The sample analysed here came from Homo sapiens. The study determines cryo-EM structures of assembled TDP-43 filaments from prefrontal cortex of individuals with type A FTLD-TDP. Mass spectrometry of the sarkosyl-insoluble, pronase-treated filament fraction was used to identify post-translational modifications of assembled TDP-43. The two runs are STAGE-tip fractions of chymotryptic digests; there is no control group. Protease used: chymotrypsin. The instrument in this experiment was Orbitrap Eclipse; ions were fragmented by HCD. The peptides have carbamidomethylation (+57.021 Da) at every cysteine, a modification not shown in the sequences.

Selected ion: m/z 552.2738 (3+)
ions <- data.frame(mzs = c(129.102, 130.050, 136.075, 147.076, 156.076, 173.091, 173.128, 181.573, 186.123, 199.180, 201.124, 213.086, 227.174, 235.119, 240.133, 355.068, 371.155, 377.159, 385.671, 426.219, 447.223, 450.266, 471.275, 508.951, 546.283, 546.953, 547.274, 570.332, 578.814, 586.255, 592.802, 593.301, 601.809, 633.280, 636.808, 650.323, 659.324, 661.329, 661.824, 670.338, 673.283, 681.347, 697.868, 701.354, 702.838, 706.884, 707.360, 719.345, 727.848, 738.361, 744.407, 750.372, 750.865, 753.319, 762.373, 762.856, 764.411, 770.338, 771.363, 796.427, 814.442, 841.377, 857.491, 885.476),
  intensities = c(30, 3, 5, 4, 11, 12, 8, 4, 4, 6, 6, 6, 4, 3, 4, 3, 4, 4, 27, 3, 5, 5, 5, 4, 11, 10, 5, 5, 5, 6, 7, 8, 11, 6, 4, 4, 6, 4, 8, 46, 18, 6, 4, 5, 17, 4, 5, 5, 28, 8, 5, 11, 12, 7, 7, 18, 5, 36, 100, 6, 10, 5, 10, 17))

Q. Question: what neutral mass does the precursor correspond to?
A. 1653.800 Da, obtained as 3 × (m/z − 1.00728).

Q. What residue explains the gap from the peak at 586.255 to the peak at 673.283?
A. Measured gap 87.028 versus residue mass 87.032: a match to serine (S).

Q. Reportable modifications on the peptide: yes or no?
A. None to report.

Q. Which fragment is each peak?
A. 156.076 -> y1 +H; 426.219 -> y3 +RN; 586.255 -> y4 +C; 673.283 -> y5 +S; 770.338 -> y6 +P; 385.671 -> y6 2+; 841.377 -> y7 +A; 670.338 -> y12 2+; 447.223 -> y12 3+; 727.848 -> y13 2+ +D; 771.363 -> y14 2+ +S; 201.124 -> b2 +IS; 814.442 -> b8; 885.476 -> b9 +A; 750.372 -> b14 2+; 753.319 -> y6-NH3; 377.159 -> y6-NH3 2+; 661.329 -> y12-H2O 2+; 661.824 -> y12-NH3 2+; 719.345 -> y13-NH3 2+; 762.373 -> y14-H2O 2+; 762.856 -> y14-NH3 2+; 796.427 -> b8-H2O; 173.128 -> a2; 173.091 -> internal-TA

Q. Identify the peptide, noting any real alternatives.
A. ISDIRAGTAPSCRNH (secure)